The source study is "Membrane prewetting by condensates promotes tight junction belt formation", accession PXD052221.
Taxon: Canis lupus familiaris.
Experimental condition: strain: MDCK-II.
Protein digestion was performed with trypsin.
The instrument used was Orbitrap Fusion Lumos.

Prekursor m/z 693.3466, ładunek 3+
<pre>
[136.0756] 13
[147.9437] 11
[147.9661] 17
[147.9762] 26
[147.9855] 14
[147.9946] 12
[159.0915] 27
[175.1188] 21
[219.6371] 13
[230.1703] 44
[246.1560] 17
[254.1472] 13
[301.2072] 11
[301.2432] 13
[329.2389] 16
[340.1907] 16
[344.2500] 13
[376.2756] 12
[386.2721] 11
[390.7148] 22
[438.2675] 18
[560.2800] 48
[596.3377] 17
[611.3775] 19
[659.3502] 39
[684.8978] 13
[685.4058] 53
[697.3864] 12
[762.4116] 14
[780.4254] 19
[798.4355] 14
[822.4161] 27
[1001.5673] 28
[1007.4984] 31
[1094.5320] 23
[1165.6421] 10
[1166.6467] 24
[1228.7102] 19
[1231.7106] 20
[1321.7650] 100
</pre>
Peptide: [+229.1629]-AHSATTWSGQYVGGAEAR (0.99)
PTMs: a TMT 6/10/11-plex tag on the N-terminus | Formula: C87[13C]4H137N26[15N]O29 | Calculated mass: 2077.0180 Da | Precursor mass error: -0.0 ppm | Explained intensity: 50% | Backbone bonds with an ion: 12 of 17 | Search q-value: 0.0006 | Source protein: Streptavidin (P22629) | Location: 110-127 | Taxon: Streptomyces avidinii | Peptide ends: one end was not made by the enzyme | Stretches of unproven order: S3-A4, G9-Q10, G13-E16
What each peak is:
<pre>
[136.0756] 13 <immonium Y>
[147.9437] 11 <unassigned>
[147.9661] 17 <unassigned>
[147.9762] 26 <unassigned>
[147.9855] 14 <unassigned>
[147.9946] 12 <unassigned>
[159.0915] 27 <immonium W>
[175.1188] 21 <y1>
[219.6371] 13 <b2^2>
[230.1703] 44 <tag ion>
[246.1560] 17 <y2>
[254.1472] 13 <b3-H2O^2>
[301.2072] 11 <b1>
[301.2432] 13 <unassigned>
[329.2389] 16 <unassigned>
[340.1907] 16 <b5-H2O^2>
[344.2500] 13 <unassigned>
[376.2756] 12 <unassigned>
[386.2721] 11 <unassigned>
[390.7148] 22 <b6-H2O^2>
[438.2675] 18 <b2>
[560.2800] 48 <y6>
[596.3377] 17 <b4>
[611.3775] 19 <unassigned>
[659.3502] 39 <y7>
[684.8978] 13 <unassigned>
[685.4058] 53 <unassigned>
[697.3864] 12 <b5>
[762.4116] 14 <unassigned>
[780.4254] 19 <b6-H2O>
[798.4355] 14 <b6>
[822.4161] 27 <y8>
[1001.5673] 28 <unassigned>
[1007.4984] 31 <y10>
[1094.5320] 23 <y11>
[1165.6421] 10 <unassigned>
[1166.6467] 24 <unassigned>
[1228.7102] 19 <unassigned>
[1231.7106] 20 <unassigned>
[1321.7650] 100 <unassigned>
</pre>